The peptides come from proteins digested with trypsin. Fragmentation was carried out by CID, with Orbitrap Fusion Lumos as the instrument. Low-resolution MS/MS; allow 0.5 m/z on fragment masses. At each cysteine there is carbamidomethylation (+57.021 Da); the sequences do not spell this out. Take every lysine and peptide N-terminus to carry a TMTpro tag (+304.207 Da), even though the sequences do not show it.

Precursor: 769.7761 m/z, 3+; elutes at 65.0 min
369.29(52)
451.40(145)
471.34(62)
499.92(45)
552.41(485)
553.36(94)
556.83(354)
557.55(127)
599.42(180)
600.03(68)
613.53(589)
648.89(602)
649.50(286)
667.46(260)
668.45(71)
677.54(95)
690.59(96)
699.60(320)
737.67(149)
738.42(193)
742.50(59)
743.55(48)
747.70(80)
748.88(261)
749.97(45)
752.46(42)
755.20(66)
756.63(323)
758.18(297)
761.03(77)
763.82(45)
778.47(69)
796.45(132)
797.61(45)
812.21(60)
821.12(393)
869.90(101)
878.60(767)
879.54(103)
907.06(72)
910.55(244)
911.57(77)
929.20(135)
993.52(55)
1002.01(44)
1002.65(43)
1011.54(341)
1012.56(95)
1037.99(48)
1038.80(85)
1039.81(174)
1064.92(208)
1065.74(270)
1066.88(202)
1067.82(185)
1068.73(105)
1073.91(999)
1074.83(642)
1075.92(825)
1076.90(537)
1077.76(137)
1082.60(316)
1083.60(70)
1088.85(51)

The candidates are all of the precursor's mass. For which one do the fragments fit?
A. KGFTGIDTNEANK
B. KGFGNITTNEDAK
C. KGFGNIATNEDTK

The answer is C.

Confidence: 99%
Fragment assignments: {"b11 2+": 878.60, "b7 2+": 648.89, "b6 2+": 613.53, "y2": 552.41, "b10 2+": 821.12, "b5 2+": 556.83, "y6": 1011.54, "b9 2+": 756.63, "b8 2+": 699.60, "y7": 1082.60, "y3": 667.46, "y5": 910.55, "b1": 737.67, "y1": 451.40, "b12 2+": 929.20, "y4": 796.45, "b8-H2O 2+": 690.59, "y6 M+1": 1012.56, "y2 M+1": 553.36, "b9-H2O 2+": 747.70, "y5 M+1": 911.57, "y3 M+1": 668.45, "y7 M+1": 1083.60, "y4-H2O": 778.47, "b3 2+": 471.34, "y6-H2O": 993.52, "b1 2+": 369.29, "y4 M+1": 797.61, "b4 2+": 499.92, "prec-H2O 3+": 763.82}